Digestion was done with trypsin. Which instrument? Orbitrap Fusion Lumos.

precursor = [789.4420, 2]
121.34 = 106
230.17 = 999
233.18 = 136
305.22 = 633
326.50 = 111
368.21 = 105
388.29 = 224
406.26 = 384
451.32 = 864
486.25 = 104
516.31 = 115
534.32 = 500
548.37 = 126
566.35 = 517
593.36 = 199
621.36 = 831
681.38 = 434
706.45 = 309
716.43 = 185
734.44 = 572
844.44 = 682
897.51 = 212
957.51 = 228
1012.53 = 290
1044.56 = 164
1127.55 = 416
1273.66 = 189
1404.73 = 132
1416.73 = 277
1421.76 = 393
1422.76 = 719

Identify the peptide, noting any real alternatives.
  (tmtpro)-TQSIYDDK(tmtpro) (confident, 99%)

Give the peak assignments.
cleaved tag 305.22, b1+ 406.26, y1+ 451.32, b2-H2O+ 516.31, b2+ 534.32, y2+ 566.35, a3+ 593.36, b3+ 621.36, y3+ 681.38, a4+ 706.45, b4-H2O+ 716.43, b4+ 734.44, y4+ 844.44, b5+ 897.51, y5+ 957.51, b6+ 1012.53, y6+ 1044.56, b7+ 1127.55